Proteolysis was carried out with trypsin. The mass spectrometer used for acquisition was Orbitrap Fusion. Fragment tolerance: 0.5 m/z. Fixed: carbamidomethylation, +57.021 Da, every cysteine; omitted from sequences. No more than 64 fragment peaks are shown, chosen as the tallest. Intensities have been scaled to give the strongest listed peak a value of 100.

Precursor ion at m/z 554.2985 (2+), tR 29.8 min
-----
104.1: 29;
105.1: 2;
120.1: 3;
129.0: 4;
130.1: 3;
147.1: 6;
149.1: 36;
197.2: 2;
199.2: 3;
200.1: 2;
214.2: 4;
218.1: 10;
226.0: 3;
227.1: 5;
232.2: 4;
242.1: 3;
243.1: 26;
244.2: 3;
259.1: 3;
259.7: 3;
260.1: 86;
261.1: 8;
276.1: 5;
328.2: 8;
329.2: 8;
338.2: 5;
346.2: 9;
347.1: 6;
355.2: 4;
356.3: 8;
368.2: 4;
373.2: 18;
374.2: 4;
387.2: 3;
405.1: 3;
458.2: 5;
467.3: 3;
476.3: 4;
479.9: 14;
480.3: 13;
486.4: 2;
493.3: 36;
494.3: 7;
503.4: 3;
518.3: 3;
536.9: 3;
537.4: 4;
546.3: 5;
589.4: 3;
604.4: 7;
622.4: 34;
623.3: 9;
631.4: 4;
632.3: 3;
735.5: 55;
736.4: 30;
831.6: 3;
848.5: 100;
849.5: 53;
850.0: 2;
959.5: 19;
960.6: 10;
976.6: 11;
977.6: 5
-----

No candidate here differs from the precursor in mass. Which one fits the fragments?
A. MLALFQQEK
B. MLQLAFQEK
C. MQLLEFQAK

Best fit: C
Looking at matched b and y ions, we get 3 for A, 8 for B and 12 for C.

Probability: 99%
Fragment matches: 147.1 y1, 218.1 y2, 346.2 y3, 493.3 y4, 622.4 y5, 735.5 y6, 368.2 y6++, 848.5 y7, 976.6 y8, 260.1 b2, 373.2 b3, 486.4 b4, 129.0 y1-H2O, 328.2 y3-H2O, 476.3 y4-NH3, 604.4 y5-H2O, 831.6 y7-NH3, 959.5 y8-NH3, 479.9 y8-H2O++, 242.1 b2-H2O, 243.1 b2-NH3, 355.2 b3-H2O, 356.3 b3-NH3, 232.2 a2, 120.1 immonium F, 374.2 b3 M+1, 494.3 y4 M+1, 623.3 y5 M+1, 736.4 y6 M+1, 849.5 y7 M+1, 960.6 y8-NH3 M+1, 977.6 y8 M+1